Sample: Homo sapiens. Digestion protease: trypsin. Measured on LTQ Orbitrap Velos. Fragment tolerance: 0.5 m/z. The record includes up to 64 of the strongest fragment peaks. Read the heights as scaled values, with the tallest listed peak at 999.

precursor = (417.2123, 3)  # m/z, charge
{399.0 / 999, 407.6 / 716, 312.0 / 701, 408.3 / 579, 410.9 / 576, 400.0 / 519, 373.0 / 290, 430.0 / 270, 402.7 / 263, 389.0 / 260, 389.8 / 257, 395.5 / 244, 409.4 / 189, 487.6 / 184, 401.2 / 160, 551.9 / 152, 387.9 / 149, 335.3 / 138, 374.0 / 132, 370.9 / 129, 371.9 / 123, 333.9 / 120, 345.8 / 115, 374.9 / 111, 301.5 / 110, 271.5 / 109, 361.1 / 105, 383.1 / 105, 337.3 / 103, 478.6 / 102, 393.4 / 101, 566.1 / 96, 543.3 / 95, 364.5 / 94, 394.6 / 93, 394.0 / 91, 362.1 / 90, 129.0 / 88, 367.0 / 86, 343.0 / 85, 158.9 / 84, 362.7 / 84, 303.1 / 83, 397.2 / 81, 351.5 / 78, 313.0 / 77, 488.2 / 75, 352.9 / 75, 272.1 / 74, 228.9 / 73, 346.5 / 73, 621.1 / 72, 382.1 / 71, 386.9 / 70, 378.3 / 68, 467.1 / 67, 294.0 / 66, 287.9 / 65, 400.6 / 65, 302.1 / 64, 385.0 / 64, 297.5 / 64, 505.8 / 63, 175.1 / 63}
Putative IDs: unknown
Precursor neutral mass: 1248.615 Da